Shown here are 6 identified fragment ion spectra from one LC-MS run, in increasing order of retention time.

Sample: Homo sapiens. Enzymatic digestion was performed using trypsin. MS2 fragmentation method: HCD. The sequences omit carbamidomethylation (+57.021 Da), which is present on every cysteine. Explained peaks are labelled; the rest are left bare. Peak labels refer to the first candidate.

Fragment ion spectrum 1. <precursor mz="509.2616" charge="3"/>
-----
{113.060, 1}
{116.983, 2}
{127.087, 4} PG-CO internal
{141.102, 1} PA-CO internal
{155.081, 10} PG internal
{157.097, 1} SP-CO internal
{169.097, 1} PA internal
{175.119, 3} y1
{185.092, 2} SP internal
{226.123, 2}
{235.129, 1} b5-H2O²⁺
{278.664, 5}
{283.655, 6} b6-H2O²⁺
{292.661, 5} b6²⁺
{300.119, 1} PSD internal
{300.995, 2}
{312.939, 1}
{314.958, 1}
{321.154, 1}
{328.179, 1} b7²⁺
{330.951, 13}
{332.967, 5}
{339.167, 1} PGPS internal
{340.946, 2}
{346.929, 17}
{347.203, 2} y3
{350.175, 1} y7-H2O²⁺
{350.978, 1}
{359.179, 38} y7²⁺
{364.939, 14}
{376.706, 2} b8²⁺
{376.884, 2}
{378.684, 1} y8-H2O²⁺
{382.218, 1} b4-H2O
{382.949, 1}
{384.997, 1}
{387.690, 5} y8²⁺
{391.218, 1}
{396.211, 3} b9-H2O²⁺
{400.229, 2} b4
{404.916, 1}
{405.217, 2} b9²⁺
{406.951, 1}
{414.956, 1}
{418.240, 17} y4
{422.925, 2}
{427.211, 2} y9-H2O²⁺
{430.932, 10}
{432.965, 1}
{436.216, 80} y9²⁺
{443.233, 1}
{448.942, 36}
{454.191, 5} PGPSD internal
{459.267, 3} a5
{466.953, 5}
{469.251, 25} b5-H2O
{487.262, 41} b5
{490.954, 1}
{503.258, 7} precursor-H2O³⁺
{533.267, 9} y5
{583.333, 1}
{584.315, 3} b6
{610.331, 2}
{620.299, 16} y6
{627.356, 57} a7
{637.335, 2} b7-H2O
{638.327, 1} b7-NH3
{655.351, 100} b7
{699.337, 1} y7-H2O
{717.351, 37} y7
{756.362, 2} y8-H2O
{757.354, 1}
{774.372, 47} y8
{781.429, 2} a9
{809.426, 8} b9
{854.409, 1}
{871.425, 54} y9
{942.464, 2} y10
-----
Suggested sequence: RAATSPAPGPSDATAR [very strong, 99%]
Matched intensity: 81%
Protein: Zinc finger CCCH domain-containing protein 3 (ZC3H3, Q8IXZ2)
Location: 806-821
Protein's organism: Homo sapiens
Stretches of unproven order: R1-T4, T14-A15

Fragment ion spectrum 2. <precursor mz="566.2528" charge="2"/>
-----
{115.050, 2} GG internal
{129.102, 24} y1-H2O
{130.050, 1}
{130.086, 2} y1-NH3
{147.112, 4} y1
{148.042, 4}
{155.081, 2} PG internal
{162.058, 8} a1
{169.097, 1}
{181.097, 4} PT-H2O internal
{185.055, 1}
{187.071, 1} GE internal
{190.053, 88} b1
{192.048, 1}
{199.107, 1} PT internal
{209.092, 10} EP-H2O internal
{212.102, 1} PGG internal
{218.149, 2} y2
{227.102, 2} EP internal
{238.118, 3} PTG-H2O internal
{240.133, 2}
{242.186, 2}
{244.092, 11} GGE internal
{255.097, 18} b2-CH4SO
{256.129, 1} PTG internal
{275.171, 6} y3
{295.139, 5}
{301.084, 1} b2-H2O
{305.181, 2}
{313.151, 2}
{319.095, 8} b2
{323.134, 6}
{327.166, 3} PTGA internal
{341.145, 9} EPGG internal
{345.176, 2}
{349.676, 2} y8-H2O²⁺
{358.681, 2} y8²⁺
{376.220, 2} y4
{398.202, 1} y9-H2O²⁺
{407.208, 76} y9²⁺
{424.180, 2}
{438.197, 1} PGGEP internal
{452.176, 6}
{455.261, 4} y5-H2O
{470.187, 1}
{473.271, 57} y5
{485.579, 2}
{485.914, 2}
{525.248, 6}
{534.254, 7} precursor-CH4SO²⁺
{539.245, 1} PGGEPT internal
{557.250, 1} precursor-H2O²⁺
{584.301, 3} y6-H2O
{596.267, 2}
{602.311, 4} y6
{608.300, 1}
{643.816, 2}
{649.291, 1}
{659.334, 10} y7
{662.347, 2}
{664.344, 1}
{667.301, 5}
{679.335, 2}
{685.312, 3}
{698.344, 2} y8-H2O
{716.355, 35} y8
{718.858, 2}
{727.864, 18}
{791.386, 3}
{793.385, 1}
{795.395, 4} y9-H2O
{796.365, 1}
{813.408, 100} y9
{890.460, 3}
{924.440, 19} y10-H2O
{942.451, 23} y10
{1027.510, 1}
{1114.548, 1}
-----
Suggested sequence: [+42.0106]-M[+15.9949]EPGGEPTGAK [very strong, 99%]
Matched intensity: 85%
Protein: Zinc finger protein 696 (ZNF696, Q9H7X3)
Location: 1-11
Protein's organism: Homo sapiens
Stretches of unproven order: none

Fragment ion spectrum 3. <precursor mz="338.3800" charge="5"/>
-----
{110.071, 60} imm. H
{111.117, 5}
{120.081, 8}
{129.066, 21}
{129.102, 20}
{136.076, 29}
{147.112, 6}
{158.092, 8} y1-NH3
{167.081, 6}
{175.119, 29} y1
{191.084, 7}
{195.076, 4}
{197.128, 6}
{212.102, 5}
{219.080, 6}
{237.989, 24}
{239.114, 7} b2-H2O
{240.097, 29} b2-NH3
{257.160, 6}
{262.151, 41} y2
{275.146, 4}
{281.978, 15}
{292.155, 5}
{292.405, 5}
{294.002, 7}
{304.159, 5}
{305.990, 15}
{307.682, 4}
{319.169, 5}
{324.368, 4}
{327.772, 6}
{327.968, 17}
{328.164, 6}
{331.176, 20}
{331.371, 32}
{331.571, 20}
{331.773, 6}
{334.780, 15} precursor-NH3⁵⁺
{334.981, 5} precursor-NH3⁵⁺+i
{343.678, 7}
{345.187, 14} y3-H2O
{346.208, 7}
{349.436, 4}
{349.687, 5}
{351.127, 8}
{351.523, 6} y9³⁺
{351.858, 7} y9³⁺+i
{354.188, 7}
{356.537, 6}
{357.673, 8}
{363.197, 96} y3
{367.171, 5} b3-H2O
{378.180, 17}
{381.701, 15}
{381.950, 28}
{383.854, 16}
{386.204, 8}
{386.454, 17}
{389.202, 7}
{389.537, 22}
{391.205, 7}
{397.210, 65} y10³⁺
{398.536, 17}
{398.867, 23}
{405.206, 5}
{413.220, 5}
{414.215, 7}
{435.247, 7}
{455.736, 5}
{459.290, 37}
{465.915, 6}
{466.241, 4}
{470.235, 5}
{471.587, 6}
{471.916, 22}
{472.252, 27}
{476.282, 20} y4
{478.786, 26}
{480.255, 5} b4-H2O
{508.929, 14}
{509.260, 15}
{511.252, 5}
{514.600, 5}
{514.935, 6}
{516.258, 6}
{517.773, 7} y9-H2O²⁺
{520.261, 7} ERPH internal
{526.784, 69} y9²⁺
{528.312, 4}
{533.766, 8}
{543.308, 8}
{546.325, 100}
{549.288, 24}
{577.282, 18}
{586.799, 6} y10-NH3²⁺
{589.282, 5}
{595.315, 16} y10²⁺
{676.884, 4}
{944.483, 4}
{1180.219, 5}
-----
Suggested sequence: QQQLHGERPHLTSR via the M+1 peak [strong, 90%]
Matched intensity: 35%
Protein: Coiled-coil domain-containing protein 137 (CCDC137, Q6PK04)
Location: 269-282
Protein's organism: Homo sapiens
Stretches of unproven order: Q1-L4, G6-H10

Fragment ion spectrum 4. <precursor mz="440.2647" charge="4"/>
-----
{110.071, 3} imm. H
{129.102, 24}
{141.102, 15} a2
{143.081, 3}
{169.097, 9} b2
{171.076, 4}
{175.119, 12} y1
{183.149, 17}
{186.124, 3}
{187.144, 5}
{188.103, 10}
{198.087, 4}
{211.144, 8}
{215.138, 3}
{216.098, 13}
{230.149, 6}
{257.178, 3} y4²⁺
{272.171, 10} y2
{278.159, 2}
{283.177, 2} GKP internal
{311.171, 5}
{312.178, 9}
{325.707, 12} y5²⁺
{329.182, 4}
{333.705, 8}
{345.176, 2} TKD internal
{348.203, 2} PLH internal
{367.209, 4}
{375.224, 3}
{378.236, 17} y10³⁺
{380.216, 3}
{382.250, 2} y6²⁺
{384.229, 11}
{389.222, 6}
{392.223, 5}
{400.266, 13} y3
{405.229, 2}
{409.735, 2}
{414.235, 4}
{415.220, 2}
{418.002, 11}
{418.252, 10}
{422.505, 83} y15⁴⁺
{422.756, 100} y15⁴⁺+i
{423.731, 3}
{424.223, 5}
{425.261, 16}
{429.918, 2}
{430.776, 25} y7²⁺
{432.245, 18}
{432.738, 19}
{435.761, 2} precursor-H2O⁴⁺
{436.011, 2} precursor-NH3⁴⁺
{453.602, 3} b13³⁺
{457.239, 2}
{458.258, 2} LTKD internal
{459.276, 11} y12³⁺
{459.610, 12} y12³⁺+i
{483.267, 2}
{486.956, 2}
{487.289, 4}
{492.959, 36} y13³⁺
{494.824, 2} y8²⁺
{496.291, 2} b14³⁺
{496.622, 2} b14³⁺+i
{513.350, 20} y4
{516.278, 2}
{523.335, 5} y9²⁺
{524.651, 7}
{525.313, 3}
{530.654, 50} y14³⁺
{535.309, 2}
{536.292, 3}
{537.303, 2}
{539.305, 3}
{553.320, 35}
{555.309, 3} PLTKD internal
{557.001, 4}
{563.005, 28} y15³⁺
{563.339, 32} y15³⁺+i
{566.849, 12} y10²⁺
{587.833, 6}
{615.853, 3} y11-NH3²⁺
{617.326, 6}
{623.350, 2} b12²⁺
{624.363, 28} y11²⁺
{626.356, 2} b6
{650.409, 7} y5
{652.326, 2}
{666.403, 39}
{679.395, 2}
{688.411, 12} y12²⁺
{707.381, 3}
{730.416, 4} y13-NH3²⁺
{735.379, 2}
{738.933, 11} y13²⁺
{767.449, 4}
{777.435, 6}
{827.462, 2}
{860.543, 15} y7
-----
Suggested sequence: APLTKDSGKPLHIKPR [very strong, 99%]
Matched intensity: 61%
Protein: Zinc finger CCCH domain-containing protein 3 (ZC3H3, Q8IXZ2)
Location: 932-947
Protein's organism: Homo sapiens
Stretches of unproven order: none

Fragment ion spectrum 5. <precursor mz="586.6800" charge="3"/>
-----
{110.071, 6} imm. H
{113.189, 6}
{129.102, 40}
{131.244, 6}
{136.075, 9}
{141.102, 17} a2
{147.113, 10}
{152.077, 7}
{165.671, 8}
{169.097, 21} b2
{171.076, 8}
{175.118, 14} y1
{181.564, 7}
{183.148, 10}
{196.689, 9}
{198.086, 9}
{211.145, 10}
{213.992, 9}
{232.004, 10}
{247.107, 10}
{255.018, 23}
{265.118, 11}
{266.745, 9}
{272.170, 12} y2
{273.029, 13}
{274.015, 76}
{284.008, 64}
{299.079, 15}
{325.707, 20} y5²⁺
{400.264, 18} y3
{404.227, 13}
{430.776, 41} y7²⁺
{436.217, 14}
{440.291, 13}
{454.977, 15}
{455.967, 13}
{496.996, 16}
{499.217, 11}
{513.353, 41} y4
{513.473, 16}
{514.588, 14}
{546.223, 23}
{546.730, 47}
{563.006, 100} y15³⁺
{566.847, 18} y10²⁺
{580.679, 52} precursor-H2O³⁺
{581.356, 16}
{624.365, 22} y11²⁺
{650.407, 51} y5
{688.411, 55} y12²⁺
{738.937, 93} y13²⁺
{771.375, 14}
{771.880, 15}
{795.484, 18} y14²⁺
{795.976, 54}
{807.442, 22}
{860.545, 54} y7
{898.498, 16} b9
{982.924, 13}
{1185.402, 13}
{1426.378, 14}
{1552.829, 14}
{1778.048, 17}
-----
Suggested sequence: APLTKDSGKPLHIKPR [strong, 90%]
Matched intensity: 47%
Protein: Zinc finger CCCH domain-containing protein 3 (ZC3H3, Q8IXZ2)
Location: 932-947
Protein's organism: Homo sapiens
Stretches of unproven order: S7-K9, P10-L11

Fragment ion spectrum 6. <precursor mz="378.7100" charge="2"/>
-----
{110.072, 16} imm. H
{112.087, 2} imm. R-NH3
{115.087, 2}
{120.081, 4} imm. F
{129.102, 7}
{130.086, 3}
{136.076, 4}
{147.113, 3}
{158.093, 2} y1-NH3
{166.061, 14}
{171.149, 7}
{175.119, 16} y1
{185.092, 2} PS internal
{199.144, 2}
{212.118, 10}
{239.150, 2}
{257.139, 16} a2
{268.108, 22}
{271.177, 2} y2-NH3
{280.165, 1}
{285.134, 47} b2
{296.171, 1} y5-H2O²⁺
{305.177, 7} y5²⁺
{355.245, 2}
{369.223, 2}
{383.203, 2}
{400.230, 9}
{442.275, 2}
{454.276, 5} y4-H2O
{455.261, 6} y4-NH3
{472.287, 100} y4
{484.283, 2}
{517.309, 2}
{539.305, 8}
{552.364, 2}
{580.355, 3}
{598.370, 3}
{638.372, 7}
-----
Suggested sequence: FHPSLR [strong, 90%]
Matched intensity: 66%
Protein: 28S rRNA (cytosine(4447)-C(5))-methyltransferase (NOP2, P46087)
Location: 559-564
Protein's organism: Homo sapiens
Stretches of unproven order: P3-L5